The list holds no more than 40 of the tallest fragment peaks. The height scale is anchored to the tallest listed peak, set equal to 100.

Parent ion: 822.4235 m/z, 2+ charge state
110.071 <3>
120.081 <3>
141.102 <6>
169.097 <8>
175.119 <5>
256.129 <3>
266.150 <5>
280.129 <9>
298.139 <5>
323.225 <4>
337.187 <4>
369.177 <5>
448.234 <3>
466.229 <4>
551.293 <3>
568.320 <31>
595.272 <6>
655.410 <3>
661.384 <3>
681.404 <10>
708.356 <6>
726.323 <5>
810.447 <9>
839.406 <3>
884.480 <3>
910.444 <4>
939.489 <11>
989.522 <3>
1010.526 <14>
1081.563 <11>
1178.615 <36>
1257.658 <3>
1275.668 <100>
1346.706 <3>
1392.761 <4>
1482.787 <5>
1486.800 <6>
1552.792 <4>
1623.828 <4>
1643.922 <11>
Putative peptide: [Acetyl]-ASPAPPAAEELPGPAAR [99%]
PTMs: acetylation on the N-terminus
Elemental formula: C72H114N20O24
Calculated monoisotopic mass: 1642.8315 Da
Bond coverage: 10 of 16
From protein: G-protein-signaling modulator 1 (Gpsm1, Q9R080)
Residues: 2-18
Organism: Rattus norvegicus
Measured neutral mass: 1642.832 Da
Order not shown by the fragments: A1-P3, P12-A16
Assigned peaks: internal PA-CO 141.102, internal PA 169.097, y1 175.119, internal SPA 256.129, internal PAP 266.150, b3-H2O 280.129, b3 298.139, internal APPA 337.187, b4 369.177, b5 466.229, y6-NH3 551.293, y6 568.320, internal PPAAEE 595.272, y7 681.404, y8 810.447, y9 939.489, y10 1010.526, y11 1081.563, y12 1178.615, y13-H2O 1257.658, y13 1275.668, y14 1346.706

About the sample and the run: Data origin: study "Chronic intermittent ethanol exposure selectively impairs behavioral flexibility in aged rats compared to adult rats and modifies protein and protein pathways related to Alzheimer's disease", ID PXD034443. Origin (species): Rattus norvegicus. Sample conditions: material: hippocampus; time: aged (70 weeks old at start); tmt mix: ethanol gavage and water gavage rats; fraction: 24. Digestion enzyme: trypsin. Instrument = Q Exactive HF.